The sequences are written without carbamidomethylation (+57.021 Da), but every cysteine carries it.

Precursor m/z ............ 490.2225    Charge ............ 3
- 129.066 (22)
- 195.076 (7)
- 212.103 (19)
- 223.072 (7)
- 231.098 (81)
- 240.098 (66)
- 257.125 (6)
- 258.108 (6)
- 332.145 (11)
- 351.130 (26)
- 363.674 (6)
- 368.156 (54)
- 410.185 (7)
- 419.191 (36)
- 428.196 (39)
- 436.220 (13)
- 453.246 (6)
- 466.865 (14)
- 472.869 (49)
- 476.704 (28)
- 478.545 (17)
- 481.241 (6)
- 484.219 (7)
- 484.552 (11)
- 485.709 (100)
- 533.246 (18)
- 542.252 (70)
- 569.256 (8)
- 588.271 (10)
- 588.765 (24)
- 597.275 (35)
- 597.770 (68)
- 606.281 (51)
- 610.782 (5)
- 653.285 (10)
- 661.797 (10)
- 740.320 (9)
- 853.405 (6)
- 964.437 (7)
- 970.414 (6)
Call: EQQIDEKEHTPD [almost certain, 99%]
Error: -1.4 ppm | Protein match: Rabenosyn-5 (RBSN, Q9H1K0) | Residues: 263-274 | Observed mass: 1467.646 Da | Order taken from the database: E1-Q2, K7-H9, P11-D12
What each peak is: y2+ at 231.098; b2-H2O+ at 240.098; int. QQ at 257.125; b2+ at 258.108; y3+ at 332.145; y6++ at 363.674; b3-H2O+ at 368.156; y7-H2O++ at 419.191; y7++ at 428.196; y8-H2O++ at 476.704; b4-H2O+ at 481.241; p-H2O+++ at 484.219; p-NH3+++ at 484.552; y8++ at 485.709; y9-H2O++ at 533.246; y9++ at 542.252; b9++ at 569.256; y10-H2O++ at 597.275; y10-NH3++ at 597.770; y10++ at 606.281; b10-H2O++ at 610.782; y11-NH3++ at 661.797; b7-H2O+ at 853.405; y8+ at 970.414

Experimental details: Material from Homo sapiens was analysed. Ions fragmented via HCD.